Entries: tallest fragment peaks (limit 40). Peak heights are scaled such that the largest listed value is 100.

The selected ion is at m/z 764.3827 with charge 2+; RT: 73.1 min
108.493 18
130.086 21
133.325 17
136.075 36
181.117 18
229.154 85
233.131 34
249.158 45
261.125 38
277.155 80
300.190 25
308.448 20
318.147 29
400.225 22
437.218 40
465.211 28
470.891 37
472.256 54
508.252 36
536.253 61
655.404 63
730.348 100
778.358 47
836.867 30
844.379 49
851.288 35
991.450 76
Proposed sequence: YIFLFNPTDQNR [90%]
Formula: C71H102N18O20 | Calculated mass: 1526.7518 Da | Mass error: -0.6 ppm | Share of listed intensity explained: 38% | Species: Paramecium tetraurelia | Precursor neutral mass: 1526.751 Da
Labelled peaks:
108.493 18 none
130.086 21 none
133.325 17 none
136.075 36 Imm-Y
181.117 18 none
229.154 85 none
233.131 34 none
249.158 45 a2
261.125 38 none
277.155 80 b2
300.190 25 none
308.448 20 none
318.147 29 none
400.225 22 none
437.218 40 none
465.211 28 none
470.891 37 none
472.256 54 int LFNP
508.252 36 none
536.253 61 none
655.404 63 none
730.348 100 y6
778.358 47 none
836.867 30 none
844.379 49 y7
851.288 35 none
991.450 76 y8

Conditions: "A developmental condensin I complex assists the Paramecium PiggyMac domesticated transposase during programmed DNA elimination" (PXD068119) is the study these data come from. The sample analysed here came from Paramecium tetraurelia. For digestion, trypsin was used. Tandem mass spectra were obtained on timsTOF Pro 2.